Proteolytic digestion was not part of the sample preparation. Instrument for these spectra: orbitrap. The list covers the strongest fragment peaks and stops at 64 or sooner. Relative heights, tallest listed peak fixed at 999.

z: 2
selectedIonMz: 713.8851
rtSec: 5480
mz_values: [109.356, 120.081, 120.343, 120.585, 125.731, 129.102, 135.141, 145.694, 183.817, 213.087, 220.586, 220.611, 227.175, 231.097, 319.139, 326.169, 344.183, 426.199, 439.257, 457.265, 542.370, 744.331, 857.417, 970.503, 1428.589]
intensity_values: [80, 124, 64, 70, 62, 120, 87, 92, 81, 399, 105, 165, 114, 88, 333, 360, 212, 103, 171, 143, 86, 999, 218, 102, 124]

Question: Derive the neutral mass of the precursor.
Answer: Computed: 1425.756 Da. Method: (m/z − 1.00728) × 2.

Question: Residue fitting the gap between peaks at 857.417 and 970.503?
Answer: The interval measures 113.086 and matches leucine or isoleucine (L/I), residue mass 113.084.

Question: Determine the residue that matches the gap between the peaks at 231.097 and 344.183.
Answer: The difference is 113.086, which corresponds to leucine or isoleucine (L/I), residue mass 113.084.

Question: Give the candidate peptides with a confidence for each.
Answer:
#1 ETIILLPDNVHY	confident

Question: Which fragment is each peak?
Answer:
744.33,y(6)
213.09,b(2)-H2O
326.17,b(3)-H2O
319.14,y(2)
857.42,y(7)
344.18,b(3)
439.26,b(4)-H2O
457.27,b(4)
227.18,II internal
426.20,PDNV internal
970.50,y(8)
231.10,b(2)

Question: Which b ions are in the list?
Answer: b2, b3 and b4.

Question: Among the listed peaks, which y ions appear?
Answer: y2, y6, y7 and y8.

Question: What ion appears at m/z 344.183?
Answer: You are looking at b(3) at m/z 344.183, which corresponds to the first 3 residues (ETI), charge 1+.

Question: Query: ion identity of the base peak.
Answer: m/z 744.331 represents y(6), namely the last 6 residues (PDNVHY), charge 1+.